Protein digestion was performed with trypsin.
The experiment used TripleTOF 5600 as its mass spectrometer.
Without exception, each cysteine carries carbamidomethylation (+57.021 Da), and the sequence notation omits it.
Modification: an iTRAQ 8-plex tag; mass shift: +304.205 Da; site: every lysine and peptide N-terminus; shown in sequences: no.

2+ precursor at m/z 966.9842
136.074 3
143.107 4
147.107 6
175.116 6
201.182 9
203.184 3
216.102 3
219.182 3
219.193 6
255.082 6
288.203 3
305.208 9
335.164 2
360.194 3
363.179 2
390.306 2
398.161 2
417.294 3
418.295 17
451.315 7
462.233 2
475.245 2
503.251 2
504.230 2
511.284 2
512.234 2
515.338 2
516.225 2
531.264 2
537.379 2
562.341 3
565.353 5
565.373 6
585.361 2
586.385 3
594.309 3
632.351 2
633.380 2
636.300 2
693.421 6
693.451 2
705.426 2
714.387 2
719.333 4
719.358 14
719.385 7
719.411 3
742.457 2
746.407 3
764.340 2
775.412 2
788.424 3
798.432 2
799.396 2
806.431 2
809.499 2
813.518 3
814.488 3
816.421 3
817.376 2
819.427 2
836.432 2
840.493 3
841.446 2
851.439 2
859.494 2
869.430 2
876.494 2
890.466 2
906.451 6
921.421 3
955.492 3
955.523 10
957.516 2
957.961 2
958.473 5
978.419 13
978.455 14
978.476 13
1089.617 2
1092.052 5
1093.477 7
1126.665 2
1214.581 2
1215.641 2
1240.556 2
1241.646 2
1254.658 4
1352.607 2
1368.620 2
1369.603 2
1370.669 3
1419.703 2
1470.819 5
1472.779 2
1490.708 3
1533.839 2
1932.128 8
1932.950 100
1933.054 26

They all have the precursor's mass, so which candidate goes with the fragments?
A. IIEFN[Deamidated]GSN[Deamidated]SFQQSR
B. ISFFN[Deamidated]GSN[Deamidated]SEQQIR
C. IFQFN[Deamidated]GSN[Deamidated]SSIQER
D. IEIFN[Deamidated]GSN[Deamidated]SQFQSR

Final answer: C, IFQFN[Deamidated]GSN[Deamidated]SSIQER.

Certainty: secure, 98%
Fragment annotation:
- y1, 175.116
- a1, 390.306
- b1, 418.295
- a2, 537.379
- b2, 565.373
- b3, 693.421
- y6, 719.358
- y7-NH3, 817.376
- b4, 840.493
- y8, 921.421
- b5, 955.523
- precursor-H2O++, 957.961
- precursor-NH3++, 958.473
- y9, 978.455
- y10, 1093.477
- b8, 1214.581
- y11, 1240.556
- y12, 1368.620
- b10-H2O, 1370.669
- precursor, 1932.950